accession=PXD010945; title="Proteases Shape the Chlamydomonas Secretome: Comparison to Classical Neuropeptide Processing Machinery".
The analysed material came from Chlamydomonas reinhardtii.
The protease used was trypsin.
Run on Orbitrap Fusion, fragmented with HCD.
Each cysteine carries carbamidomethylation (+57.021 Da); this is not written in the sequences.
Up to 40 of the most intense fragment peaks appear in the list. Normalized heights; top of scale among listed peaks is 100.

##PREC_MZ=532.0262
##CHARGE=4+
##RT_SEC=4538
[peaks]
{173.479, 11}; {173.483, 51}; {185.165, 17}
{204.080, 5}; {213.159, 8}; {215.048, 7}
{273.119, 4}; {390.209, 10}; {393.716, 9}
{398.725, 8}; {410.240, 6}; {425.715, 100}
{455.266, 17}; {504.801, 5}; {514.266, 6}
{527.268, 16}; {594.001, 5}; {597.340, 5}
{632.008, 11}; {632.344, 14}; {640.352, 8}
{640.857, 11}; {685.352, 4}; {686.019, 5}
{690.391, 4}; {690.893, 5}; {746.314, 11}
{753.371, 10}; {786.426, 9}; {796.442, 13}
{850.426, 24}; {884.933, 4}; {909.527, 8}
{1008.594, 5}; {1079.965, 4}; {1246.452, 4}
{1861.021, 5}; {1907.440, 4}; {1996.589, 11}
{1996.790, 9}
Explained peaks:
- y(4), 390.209
- y(5) +H, 527.268
- y(6) +L, 640.352
- y(8) +GV, 796.442
- y(8)^2, 398.725
- y(9) +L, 909.527
- y(9)^2, 455.266
- y(10) +V, 1008.594
- y(10)^2, 504.801
- y(12)^2 +GQ, 597.340
- y(13)^2 +S, 640.857
- y(14)^2 +V, 690.391
- y(19)^3, 632.008
- y(20)^3 +C, 685.352
- y(20)^4, 514.266
- b(7), 746.314
- y(13)-NH3^2, 632.344
- a(2), 204.080
- internal SGQ, 273.119
- y(14)^2 iso1, 690.893
Peptide candidates:
1) ACDGDKVVSGQVLGVLHGSAR - firm, 99%
Formula: C88H149N29O30S | Explained intensity: 36% | Cleavages seen: 11 of 20 | Protein match: Nicotinate-nucleotide pyrophosphorylase [carboxylating] (CHLRE_02g141200v5, A8J0N3) | Residues: 84-104 | Precursor neutral mass: 2124.076 Da | Order not shown by the fragments: D3-V7, G10-Q11, G14-V15, G18-R21